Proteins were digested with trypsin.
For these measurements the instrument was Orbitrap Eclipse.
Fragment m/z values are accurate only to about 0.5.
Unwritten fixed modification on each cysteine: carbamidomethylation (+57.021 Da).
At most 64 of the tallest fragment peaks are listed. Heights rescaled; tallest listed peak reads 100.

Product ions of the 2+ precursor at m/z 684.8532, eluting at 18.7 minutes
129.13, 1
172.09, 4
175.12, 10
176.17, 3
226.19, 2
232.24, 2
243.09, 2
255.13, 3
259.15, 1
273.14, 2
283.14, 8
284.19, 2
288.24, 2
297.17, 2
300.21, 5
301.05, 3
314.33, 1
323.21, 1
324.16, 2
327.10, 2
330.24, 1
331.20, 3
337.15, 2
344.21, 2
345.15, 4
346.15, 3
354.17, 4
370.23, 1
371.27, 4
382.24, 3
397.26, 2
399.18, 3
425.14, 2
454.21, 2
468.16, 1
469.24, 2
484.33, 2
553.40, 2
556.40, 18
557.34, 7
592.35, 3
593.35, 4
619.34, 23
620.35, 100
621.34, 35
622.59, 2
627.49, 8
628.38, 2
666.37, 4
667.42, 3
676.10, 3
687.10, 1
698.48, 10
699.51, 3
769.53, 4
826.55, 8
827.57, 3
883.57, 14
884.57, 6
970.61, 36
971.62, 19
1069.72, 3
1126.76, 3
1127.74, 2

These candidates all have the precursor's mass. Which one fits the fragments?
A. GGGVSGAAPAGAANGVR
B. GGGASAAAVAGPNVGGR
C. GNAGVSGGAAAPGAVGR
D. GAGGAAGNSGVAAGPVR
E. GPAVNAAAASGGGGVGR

It is C, GNAGVSGGAAAPGAVGR.

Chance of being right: 99%
Fragment assignments:
172.09: b2
175.12: y1
232.24: y2
243.09: b3
283.14: b4-NH3
300.21: b4
331.20: y3
371.27: a5
382.24: b5-NH3
399.18: b5
556.40: y6
557.34: y6 13C
627.49: y7
628.38: y7 13C
676.10: precursor-H2O++
698.48: y8
699.51: y8 13C
769.53: y9
826.55: y10
827.57: y10 13C
883.57: y11
884.57: y11 13C
970.61: y12
971.62: y12 13C
1069.72: y13
1126.76: y14
1127.74: y14 13C